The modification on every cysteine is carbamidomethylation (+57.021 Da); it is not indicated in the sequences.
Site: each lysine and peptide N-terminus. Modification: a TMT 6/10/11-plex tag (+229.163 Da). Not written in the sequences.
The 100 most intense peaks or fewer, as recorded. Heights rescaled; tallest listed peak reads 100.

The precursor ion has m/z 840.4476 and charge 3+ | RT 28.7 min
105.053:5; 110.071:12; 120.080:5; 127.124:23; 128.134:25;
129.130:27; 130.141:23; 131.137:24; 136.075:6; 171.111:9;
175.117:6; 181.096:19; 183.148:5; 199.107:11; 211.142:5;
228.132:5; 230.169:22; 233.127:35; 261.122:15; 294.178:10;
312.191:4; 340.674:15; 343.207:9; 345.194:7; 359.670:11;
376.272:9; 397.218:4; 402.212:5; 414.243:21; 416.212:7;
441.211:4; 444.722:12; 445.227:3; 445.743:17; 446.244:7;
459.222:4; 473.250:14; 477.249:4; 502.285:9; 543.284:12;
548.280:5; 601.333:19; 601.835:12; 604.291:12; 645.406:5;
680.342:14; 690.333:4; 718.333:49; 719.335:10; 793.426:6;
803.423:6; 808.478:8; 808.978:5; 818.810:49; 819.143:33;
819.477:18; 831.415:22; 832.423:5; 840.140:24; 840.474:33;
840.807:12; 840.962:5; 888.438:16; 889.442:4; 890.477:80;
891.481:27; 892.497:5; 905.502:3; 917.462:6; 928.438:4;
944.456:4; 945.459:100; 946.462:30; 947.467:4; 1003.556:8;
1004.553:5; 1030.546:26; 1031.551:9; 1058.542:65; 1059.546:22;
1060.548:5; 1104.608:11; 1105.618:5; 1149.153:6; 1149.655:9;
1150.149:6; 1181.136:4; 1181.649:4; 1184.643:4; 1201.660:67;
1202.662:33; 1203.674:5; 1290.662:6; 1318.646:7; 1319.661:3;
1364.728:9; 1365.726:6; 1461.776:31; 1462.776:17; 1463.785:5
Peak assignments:
175.12,y1
343.21,y3
414.24,y4
543.28,y5
680.34,y6
340.67,y6++
793.43,y7
397.22,y7++
890.48,y8
445.74,y8++
1003.56,y9
502.29,y9++
1104.61,y10
1201.66,y11
601.33,y11++
1364.73,y12
1461.78,y13
345.19,b1
473.25,b2
604.29,b3
718.33,b4
831.42,b5
888.44,b6
945.46,b7
1058.54,b8
1318.65,b10
1184.64,y11-NH3
892.50,y17-H2O++
928.44,b7-NH3
803.42,a5
917.46,a7
1030.55,a8
1290.66,a10
171.11,internal IG
181.10,internal PT-H2O
183.15,internal LP-CO
199.11,internal PT
211.14,internal LP
228.13,internal NI
233.13,internal PY-CO
261.12,internal PY
294.18,internal PTL-H2O
312.19,internal PTL
459.22,internal PYPT
548.28,internal PLHEA
110.07,imm H
136.08,imm Y
230.17,intact tag
127.12,tag reporter
128.13,tag reporter
129.13,tag reporter
130.14,tag reporter
131.14,tag reporter
446.24,y8++ isotope
601.84,y11++ isotope
719.34,b4 isotope
832.42,b5 isotope
889.44,b6 isotope
891.48,y8 isotope
946.46,b7 isotope
947.47,b7 2nd isotope
1004.55,y9 isotope
1031.55,a8 isotope
1059.55,b8 isotope
1060.55,b8 2nd isotope
1105.62,y10 isotope
1202.66,y11 isotope
1203.67,y11 2nd isotope
1365.73,y12 isotope
1462.78,y13 isotope
1463.79,y13 2nd isotope
What it could be:
1. DQMNIGGLPYPTLPLHEAPAR: almost certain
Mods: only the fixed ones; Molecular formula: C110[13C]4H180N29[15N]O32S; Monoisotopic mass: 2518.3205 Da; Intensity explained: 80%; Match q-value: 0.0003; From protein: Kinase D interacting substrate 220 (KIDINS220, A0A8V0XI80); Observed mass: 2518.321 Da; Order not shown by the fragments: P19-A20

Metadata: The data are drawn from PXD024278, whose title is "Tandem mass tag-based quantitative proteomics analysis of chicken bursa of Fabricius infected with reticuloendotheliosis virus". Taxon: Gallus gallus. For digestion, trypsin was used. These are HCD spectra acquired on Q Exactive Plus.